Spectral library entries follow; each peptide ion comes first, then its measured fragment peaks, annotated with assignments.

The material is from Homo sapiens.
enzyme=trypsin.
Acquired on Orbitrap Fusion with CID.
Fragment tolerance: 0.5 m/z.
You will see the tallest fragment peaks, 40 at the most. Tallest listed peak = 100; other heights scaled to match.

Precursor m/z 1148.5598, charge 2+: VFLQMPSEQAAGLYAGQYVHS
690.28; 15 y6 | 761.31; 16 y7 | 905.07; 13 y17++ |
911.11; 20 | 924.43; 42 y8 | 925.45; 21 y8 M+1 |
926.65; 15 | 999.66; 23 | 1025.75; 23 y19++ |
1090.16; 14 y20-H2O++ | 1094.50; 30 y10 | 1095.47; 20 y10 M+1 |
1096.43; 15 | 1107.47; 35 | 1115.95; 24 |
1125.16; 14 | 1131.49; 17 b10 | 1157.76; 29 |
1158.57; 30 | 1165.54; 19 y11 | 1196.25; 13 |
1198.19; 42 | 1199.07; 100 | 1202.64; 16 b11 |
1230.69; 23 | 1236.49; 23 y12 | 1237.69; 13 |
1271.41; 35 | 1289.89; 14 | 1372.67; 28 b13 |
1373.62; 19 b13 M+1 | 1409.69; 14 | 1468.88; 20 |
1535.73; 22 b14 | 1536.73; 15 b14 M+1 | 1607.75; 17 |
1677.74; 65 y16 | 1678.71; 85 | 1679.72; 36 |
1809.76; 18
Probability correct: 0.99

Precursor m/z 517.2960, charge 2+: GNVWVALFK
172.01; 9 b2 | 271.16; 17 b3 | 294.23; 11 y2 |
317.98; 43 | 318.72; 9 | 345.33; 10 |
345.99; 7 | 407.32; 12 y3 | 412.18; 10 |
431.84; 15 y7++ | 435.00; 9 | 440.18; 14 b4-NH3 |
441.33; 19 | 457.03; 15 | 476.14; 8 |
478.32; 15 y4 | 479.39; 8 | 483.35; 8 |
484.10; 7 | 499.02; 10 | 500.10; 27 |
502.79; 12 | 508.06; 31 p-H2O++ | 508.87; 33 |
510.87; 8 | 556.26; 9 b5 | 569.67; 7 |
577.36; 37 y5 | 578.30; 13 y5 M+1 | 585.38; 11 |
627.34; 9 b6 | 715.68; 60 | 716.52; 17 |
740.36; 8 b7 | 763.35; 100 y6 | 764.35; 53 y6 M+1 |
820.40; 8 | 862.41; 19 y7 | 863.42; 11 y7 M+1 |
887.42; 9 b8
Probability correct: 0.99